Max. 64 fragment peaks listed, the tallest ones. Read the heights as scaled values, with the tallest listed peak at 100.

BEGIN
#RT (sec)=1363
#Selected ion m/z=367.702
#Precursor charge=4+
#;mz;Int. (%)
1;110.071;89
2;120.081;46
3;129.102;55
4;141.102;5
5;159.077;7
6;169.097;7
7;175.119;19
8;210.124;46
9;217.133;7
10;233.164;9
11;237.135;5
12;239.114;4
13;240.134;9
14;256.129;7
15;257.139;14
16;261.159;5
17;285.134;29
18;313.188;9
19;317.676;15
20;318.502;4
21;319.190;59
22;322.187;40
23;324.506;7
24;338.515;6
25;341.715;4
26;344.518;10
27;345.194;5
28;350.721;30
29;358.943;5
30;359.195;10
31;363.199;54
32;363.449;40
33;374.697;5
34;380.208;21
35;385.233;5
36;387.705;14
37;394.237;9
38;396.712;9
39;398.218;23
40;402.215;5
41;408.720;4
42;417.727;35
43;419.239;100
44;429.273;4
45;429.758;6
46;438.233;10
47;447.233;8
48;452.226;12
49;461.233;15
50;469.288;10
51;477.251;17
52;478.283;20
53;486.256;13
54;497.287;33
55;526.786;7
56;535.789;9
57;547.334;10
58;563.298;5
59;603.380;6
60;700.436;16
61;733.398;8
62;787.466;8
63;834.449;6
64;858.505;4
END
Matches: {"HFLVHTGEKPFR": "near certain"}
Calculated mass: 1466.7783 Da
Explained intensity: 70%
Bond coverage: 10 of 11
Observed mass: 1466.779 Da
Stretches of unproven order: H1-F2
Matched peaks:
110.071 immonium H
120.081 immonium F
159.077 internal TG
175.119 y1
210.124 y3++
233.164 internal FL-CO
237.135 internal VH
239.114 internal HT
257.139 a2
261.159 internal FL
285.134 b2
317.676 b5++
322.187 y2
324.506 y8+++
359.195 b6-H2O++
363.199 parent-H2O++++
363.449 parent-NH3++++
380.208 b3-H2O
387.705 b7-H2O++
396.712 b7++
398.218 b3
402.215 y3-NH3
408.720 y7-H2O++
417.727 y7++
419.239 y3
452.226 b8-H2O++
461.233 b8++
477.251 y8-H2O++
486.256 y8++
497.287 b4
526.786 y9-H2O++
535.789 y9++
547.334 y4
733.398 y6
834.449 y7

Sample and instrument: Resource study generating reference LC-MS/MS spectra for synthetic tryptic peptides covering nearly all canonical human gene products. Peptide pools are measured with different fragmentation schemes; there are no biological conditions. Experimental condition: run type: standard. Peptide fragmentation: HCD. Sample: chemically synthesised peptides.